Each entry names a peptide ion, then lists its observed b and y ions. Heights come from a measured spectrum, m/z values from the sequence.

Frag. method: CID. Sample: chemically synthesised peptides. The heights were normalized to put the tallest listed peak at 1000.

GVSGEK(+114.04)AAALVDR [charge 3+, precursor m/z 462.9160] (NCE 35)
157.097 : 50 = b2; 175.119 : 10 = y1; 244.129 : 10 = b3;
251.653 : 50 = y4^2; 287.171 : 50 = y5^2; 290.146 : 80 = y2;
322.690 : 60 = y6^2; 358.208 : 30 = y7^2; 372.188 : 20 = b7^2;
389.214 : 460 = y3; 407.706 : 110 = b8^2; 430.193 : 30 = b5;
443.225 : 280 = b9^2; 499.767 : 410 = b10^2; 502.298 : 220 = y4;
543.799 : 10 = y9^2; 549.301 : 80 = b11^2; 572.309 : 70 = y10^2;
573.336 : 140 = y5; 606.815 : 20 = b12^2; 615.826 : 1000 = y11^2;
644.373 : 30 = y6; 743.368 : 30 = b7; 814.405 : 40 = b8;
885.442 : 40 = b9

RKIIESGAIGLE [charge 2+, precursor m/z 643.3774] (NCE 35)
261.145 : 90 = y2; 318.166 : 60 = y3; 364.227 : 20 = b6^2;
392.737 : 20 = b7^2; 398.287 : 80 = b3; 428.256 : 110 = b8^2;
431.250 : 140 = y4; 484.798 : 420 = b9^2; 502.287 : 20 = y5;
511.371 : 240 = b4; 513.309 : 770 = b10^2; 559.309 : 20 = y6;
569.851 : 1000 = b11^2; 727.446 : 100 = b6; 775.383 : 50 = y8;
784.468 : 100 = b7; 855.505 : 500 = b8; 888.467 : 20 = y9;
968.589 : 590 = b9; 1025.610 : 420 = b10; 1138.694 : 60 = b11

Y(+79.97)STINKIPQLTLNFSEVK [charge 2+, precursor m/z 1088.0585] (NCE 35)
432.117 : 20 = b3; 462.256 : 20 = y4; 545.201 : 30 = b4;
609.324 : 20 = y5; 659.244 : 30 = b5; 723.367 : 40 = y6;
787.339 : 80 = b6; 815.962 : 30 = y14^2; 836.451 : 30 = y7;
857.434 : 10 = b14^2; 872.504 : 80 = y15^2; 900.423 : 290 = b7;
923.028 : 20 = y16^2; 937.499 : 90 = y8; 965.471 : 20 = b16^2;
966.544 : 10 = y17^2; 997.475 : 20 = b8; 1015.006 : 20 = b17^2;
1050.583 : 70 = y9; 1125.534 : 20 = b9; 1178.642 : 10 = y10;
1238.618 : 60 = b10; 1275.694 : 1000 = y11; 1339.666 : 10 = b11;
1388.778 : 130 = y12; 1452.750 : 20 = b12; 1516.873 : 40 = y13;
1566.793 : 30 = b13; 1630.916 : 40 = y14; 1713.861 : 20 = b14;
1929.936 : 10 = b16

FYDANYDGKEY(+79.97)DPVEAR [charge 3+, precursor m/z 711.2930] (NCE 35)
246.156 : 20 = y2; 286.164 : 20 = y5^2; 311.139 : 60 = b2;
375.199 : 20 = y3; 426.166 : 50 = b3; 497.203 : 20 = b4;
529.713 : 10 = y8^2; 571.320 : 130 = y5; 593.761 : 30 = y9^2;
602.251 : 30 = b10^2; 611.246 : 30 = b5; 622.271 : 60 = y10^2;
679.785 : 100 = y11^2; 686.347 : 60 = y6; 761.317 : 90 = y12^2;
774.309 : 20 = b6; 781.280 : 100 = b12^2; 818.338 : 130 = y13^2;
853.857 : 180 = y14^2; 879.340 : 10 = b14^2; 889.336 : 20 = b7;
911.370 : 1000 = y15^2; 929.376 : 30 = y7; 943.861 : 20 = b15^2;
992.902 : 130 = y16^2

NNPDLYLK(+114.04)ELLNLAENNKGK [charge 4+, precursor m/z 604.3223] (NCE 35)
229.093 : 30 = b2; 494.265 : 20 = y9^2; 528.962 : 30 = y13^3;
550.807 : 90 = y10^2; 566.656 : 30 = y14^3; 621.011 : 20 = y15^3;
658.705 : 20 = y16^3; 671.870 : 90 = y12^2; 697.048 : 10 = y17^3;
729.399 : 1000 = y18^3; 756.725 : 20 = b19^3; 767.413 : 40 = y19^3;
771.402 : 20 = b12^2; 792.939 : 20 = y13^2

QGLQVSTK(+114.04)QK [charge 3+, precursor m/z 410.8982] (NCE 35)
147.113 : 50 = y1; 186.087 : 10 = b2; 259.158 : 70 = y3^2;
275.171 : 270 = y2; 299.171 : 130 = b3; 309.682 : 280 = y4^2;
353.198 : 1000 = y5^2; 402.732 : 720 = y6^2; 427.230 : 240 = b4;
466.762 : 120 = y7^2; 478.762 : 70 = b8^2; 517.309 : 290 = y3;
523.304 : 70 = y8^2; 526.298 : 200 = b5; 542.791 : 140 = b9^2;
551.814 : 100 = y9^2; 613.330 : 40 = b6; 618.357 : 440 = y4;
705.389 : 270 = y5; 714.378 : 20 = b7; 804.457 : 30 = y6

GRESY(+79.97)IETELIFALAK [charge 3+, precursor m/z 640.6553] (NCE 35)
201.639 : 20 = y4^2; 215.606 : 50 = b4^2; 218.150 : 130 = y2;
275.173 : 10 = y5^2; 331.234 : 190 = y3; 331.715 : 40 = y6^2;
337.121 : 10 = b5^2; 343.172 : 50 = b3; 388.257 : 60 = y7^2;
393.663 : 40 = b6^2; 402.271 : 360 = y4; 430.204 : 50 = b4;
452.779 : 40 = y8^2; 458.184 : 120 = b7^2; 503.303 : 210 = y9^2;
508.708 : 210 = b8^2; 549.340 : 730 = y5; 567.824 : 90 = y10^2;
573.229 : 550 = b9^2; 624.366 : 380 = y11^2; 629.771 : 1000 = b10^2;
662.424 : 800 = y6; 673.234 : 100 = b5; 686.313 : 550 = b11^2;
745.881 : 40 = y12^2; 759.847 : 390 = b12^2; 775.508 : 470 = y7;
786.318 : 370 = b6; 789.397 : 50 = y13^2; 795.366 : 480 = b13^2;
851.908 : 580 = b14^2; 853.918 : 50 = y14^2; 887.427 : 370 = b15^2;
904.550 : 160 = y8; 915.361 : 140 = b7; 931.969 : 50 = y15^2;
1005.598 : 140 = y9; 1016.408 : 60 = b8; 1134.641 : 50 = y10;
1145.451 : 70 = b9; 1258.535 : 30 = b10

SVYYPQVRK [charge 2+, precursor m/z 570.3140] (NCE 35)
187.108 : 50 = b2; 303.214 : 30 = y2; 314.200 : 120 = y5^2;
350.171 : 250 = b3; 395.732 : 120 = y6^2; 402.282 : 20 = y3;
477.264 : 760 = y7^2; 513.234 : 50 = b4; 526.798 : 30 = y8^2;
530.341 : 30 = y4; 610.287 : 20 = b5; 627.394 : 1000 = y5;
790.457 : 270 = y6; 953.520 : 240 = y7; 993.515 : 30 = b8

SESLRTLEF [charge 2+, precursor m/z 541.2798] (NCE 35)
166.086 : 190 = y1; 217.082 : 190 = b2; 295.129 : 150 = y2;
304.114 : 40 = b3; 394.219 : 50 = b7^2; 408.213 : 50 = y3;
417.198 : 30 = b4; 433.243 : 40 = y7^2; 458.740 : 1000 = b8^2;
497.764 : 30 = y8^2; 509.261 : 190 = y4; 573.299 : 200 = b5;
665.362 : 140 = y5; 674.347 : 70 = b6; 778.446 : 70 = y6;
787.431 : 720 = b7; 865.478 : 560 = y7; 916.473 : 990 = b8

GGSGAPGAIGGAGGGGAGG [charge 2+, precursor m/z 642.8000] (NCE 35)
204.098 : 10 = y3; 261.119 : 30 = y4; 318.141 : 20 = y5;
330.141 : 30 = b5; 375.162 : 50 = y6; 427.194 : 20 = b6;
432.184 : 190 = y7; 484.215 : 30 = b7; 503.221 : 60 = y8;
555.252 : 290 = b8; 560.242 : 230 = y9; 617.264 : 1000 = y10;
668.336 : 440 = b9; 725.358 : 130 = b10; 730.348 : 470 = y11;
782.379 : 60 = b11; 801.385 : 50 = y12; 853.416 : 190 = b12;
858.406 : 20 = y13; 910.438 : 70 = b13; 955.459 : 80 = y14;
967.459 : 130 = b14; 1024.481 : 50 = b15; 1026.496 : 10 = y15;
1081.502 : 70 = b16; 1152.539 : 30 = b17

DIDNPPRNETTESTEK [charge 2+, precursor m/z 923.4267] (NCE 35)
276.155 : 20 = y2; 464.235 : 70 = y4; 593.278 : 30 = y5;
646.310 : 60 = y11^2; 694.836 : 280 = y12^2; 751.858 : 1000 = y13^2;
795.373 : 30 = y7; 808.395 : 20 = b7; 809.371 : 30 = y14^2;
850.374 : 40 = b15^2; 865.913 : 220 = y15^2; 1038.459 : 20 = y9;
1051.480 : 20 = b9; 1152.528 : 20 = b10; 1253.576 : 30 = b11;
1291.612 : 30 = y11; 1382.618 : 90 = b12; 1388.665 : 40 = y12;
1469.650 : 30 = b13; 1570.698 : 30 = b14; 1699.741 : 50 = b15